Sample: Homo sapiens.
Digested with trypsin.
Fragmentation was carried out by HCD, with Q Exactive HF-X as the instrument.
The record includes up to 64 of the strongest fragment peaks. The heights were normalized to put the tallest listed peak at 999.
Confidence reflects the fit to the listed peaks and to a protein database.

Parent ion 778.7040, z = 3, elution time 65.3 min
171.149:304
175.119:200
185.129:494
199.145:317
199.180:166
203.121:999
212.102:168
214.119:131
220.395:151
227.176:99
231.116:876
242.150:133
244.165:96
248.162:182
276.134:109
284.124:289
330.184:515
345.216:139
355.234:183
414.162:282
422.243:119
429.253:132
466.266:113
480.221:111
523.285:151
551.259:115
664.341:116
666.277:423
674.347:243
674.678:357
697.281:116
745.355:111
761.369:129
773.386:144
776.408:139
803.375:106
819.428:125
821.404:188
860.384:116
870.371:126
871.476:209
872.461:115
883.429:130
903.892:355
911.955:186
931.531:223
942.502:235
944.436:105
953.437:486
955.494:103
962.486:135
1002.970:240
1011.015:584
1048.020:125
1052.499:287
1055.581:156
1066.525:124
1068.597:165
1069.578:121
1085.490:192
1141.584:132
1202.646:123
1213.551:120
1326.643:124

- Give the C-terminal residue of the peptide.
  Lysine (K)

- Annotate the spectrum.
  y2 248.162
y4 523.285
y7 870.371
y9 1085.490
y10 1213.551
y11 1326.643
y12^2 745.355
y14^2 860.384
y15^2 903.892
y16^2 953.437
y17^2 1002.970
y18^2 1052.499
b2 231.116
b3 330.184
b4 429.253
y16-H2O^2 944.436
a2 203.121

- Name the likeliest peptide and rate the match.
  MVVVVSDDYLQSKECDFQTK
Conf.: firm, 99%

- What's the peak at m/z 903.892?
  The peak at m/z 903.892 is assigned to y15^2, which represents the last 15 residues (SDDYLQSKECDFQTK), charge 2+.